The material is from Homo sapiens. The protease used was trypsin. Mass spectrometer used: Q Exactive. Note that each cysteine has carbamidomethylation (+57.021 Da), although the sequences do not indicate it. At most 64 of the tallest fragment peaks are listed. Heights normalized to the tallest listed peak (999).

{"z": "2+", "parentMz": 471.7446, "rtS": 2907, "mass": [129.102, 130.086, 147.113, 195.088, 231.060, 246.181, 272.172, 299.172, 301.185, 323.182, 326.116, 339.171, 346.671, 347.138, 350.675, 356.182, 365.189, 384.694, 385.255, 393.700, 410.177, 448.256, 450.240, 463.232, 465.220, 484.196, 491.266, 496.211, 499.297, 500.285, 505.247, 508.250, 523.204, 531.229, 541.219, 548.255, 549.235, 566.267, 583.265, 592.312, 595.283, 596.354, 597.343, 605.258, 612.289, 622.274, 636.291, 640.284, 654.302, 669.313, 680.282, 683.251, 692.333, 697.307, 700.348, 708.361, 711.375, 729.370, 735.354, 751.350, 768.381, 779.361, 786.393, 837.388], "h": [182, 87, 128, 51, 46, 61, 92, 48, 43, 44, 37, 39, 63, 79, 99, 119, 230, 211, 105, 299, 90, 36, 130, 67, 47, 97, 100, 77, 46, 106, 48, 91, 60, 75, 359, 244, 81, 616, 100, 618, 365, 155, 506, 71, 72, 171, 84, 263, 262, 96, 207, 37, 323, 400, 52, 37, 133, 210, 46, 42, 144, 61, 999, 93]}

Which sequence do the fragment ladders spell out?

Precursor (2+) at m/z 471.7446: neutral mass 941.475 Da.

y ions, from the C-terminus, starting at water plus a proton (19.018):
y1 147.113: +128.095 = K
y2 246.181: +99.068 = V
y4 491.266: +245.085 = a gap (could be M + N, in either order)
y5 592.312: +101.046 = T
y6 729.370: +137.058 = H
y7 786.393: +57.023 = G
Subtract the last y ion from the whole peptide (MH+): 156.09 = a gap (could be R, or G + V, in either order)

b series, N-terminal end first, starting from the mass of a proton (1.007):
b? 566.267: +565.260 = an unassigned stretch
b? 697.307: +131.040 = M
What is left from the last b ion to MH+ less water: 227.16 = a gap (could be K + V, in either order)

Given the precursor mass, the b ion at 566.267 and the y ion at 491.266 break bonds that are 114.04 apart: N

These singly charged ions give only part of the sequence: (156.09 Da)GHTNMVK.

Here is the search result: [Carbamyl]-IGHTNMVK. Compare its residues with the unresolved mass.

156.09: [Carbamyl]-I, 156.090 by calculation
Peptide mass: 941.475 Da (calculated).

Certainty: 0.85
Ions assigned:
129.10  a_1
130.09  y_1-NH3
147.11  y_1
195.09  internal GH
246.18  y_2
323.18  a_3
347.14  internal TNM
356.18  y_6-H2O++
365.19  y_6++
384.69  y_7-H2O++
393.70  y_7++
410.18  internal GHTN
463.23  prec-NH3++
484.20  internal HTNM
491.27  y_4
548.26  b_5-H2O
549.24  b_5-NH3
566.27  b_5
592.31  y_5
669.31  a_6
680.28  b_6-NH3
697.31  b_6
729.37  y_6
768.38  y_7-H2O
786.39  y_7